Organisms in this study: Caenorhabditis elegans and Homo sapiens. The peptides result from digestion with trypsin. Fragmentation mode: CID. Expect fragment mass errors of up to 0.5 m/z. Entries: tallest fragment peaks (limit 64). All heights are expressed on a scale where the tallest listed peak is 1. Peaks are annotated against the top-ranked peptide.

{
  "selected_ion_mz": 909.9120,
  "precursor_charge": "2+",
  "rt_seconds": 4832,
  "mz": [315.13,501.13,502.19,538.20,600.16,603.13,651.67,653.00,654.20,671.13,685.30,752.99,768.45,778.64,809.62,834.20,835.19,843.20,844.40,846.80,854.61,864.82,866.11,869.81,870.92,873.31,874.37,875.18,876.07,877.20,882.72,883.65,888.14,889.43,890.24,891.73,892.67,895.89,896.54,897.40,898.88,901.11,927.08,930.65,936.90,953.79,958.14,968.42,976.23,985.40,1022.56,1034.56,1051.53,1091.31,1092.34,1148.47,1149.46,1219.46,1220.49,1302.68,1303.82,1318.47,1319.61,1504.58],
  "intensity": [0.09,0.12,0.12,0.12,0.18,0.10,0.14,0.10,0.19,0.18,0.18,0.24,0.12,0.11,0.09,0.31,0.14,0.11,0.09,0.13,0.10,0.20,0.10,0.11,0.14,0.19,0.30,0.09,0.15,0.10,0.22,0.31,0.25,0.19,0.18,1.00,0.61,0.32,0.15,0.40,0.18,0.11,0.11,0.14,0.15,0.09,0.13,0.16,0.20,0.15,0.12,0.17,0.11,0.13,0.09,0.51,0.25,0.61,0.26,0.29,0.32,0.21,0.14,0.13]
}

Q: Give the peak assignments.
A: 538.20 (y4); 685.30 (y5); 834.20 (y6); 976.23 (y8); 1091.31 (y9); 1148.47 (y10); 1219.46 (y11); 1318.47 (y12); 1504.58 (y13); 752.99 (y13^2); 809.62 (y14^2); 315.13 (b3); 501.13 (b4); 600.16 (b5); 671.13 (b6); 843.20 (b8); 985.40 (b10); 654.20 (b6-NH3); 897.40 (b9-NH3); 968.42 (b10-NH3); 901.11 (precursor-H2O^2); 835.19 (y6 iso1); 1092.34 (y9 iso1); 1149.46 (y10 iso1); 1220.49 (y11 iso1); 1319.61 (y12 iso1)

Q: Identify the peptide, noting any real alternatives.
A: SNIWVAGDAAC(mmts)FYDIK
Probability correct: 99%